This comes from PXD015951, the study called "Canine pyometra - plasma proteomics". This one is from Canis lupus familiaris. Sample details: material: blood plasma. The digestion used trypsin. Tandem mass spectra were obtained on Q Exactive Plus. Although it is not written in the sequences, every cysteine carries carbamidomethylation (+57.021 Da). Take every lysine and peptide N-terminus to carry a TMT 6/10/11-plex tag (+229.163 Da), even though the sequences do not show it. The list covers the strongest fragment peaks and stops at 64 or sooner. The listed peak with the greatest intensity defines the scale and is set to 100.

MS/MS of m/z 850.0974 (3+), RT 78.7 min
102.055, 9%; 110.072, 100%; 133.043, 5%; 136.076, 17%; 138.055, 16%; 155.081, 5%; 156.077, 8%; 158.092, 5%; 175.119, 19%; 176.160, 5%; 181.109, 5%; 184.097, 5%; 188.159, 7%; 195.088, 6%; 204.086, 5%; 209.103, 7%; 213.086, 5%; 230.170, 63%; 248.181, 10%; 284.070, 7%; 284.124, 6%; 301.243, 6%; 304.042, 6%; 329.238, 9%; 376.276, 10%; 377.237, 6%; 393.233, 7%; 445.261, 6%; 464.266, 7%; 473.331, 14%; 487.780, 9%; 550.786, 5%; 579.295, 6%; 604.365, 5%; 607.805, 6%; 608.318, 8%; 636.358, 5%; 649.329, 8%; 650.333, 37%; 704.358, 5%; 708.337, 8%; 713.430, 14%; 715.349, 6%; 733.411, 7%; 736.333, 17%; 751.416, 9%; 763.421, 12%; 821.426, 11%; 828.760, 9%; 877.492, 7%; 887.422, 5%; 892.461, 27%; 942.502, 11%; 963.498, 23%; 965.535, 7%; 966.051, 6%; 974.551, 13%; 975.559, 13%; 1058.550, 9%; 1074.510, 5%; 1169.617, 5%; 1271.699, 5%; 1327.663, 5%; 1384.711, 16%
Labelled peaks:
ion	m/z
y1	175.119
b1	393.233
b2	464.266
b4	650.333
b5	763.421
b6	892.461
b7	963.498
b8++	550.786
b9++	579.295
b10++	607.805
b12++	715.349
y1-NH3	158.092
y7-CH4SO	713.430
y9-CH4SO	942.502
y11-H2O++	608.318
y14-CH4SO	1384.711
b11-H2O++	649.329
p-CH4SO+++	828.760
internal-AH-CO	181.109
internal-HG	195.088
internal-AH	209.103
E immonium	102.055
H immonium	110.072
Y immonium	136.076
intact tag	230.170
Best match: YAAN[Deamidated]IEAHGGTNINDAM[Oxidation]LTAVR 98%
Chemical formula: C105[13C]4H175N30[15N]O37S
Theoretical neutral mass: 2547.2590 Da
Precursor error: +4.4 ppm
Intensity explained: 60%
Cleavages seen: 11 of 21
Source protein: Inter-alpha-trypsin inhibitor heavy chain 4 (ITIH4, A0A8C0M760)
Residues: 409-430
Residues whose order the peaks leave open: A3-N4, T11-N12, I13-V21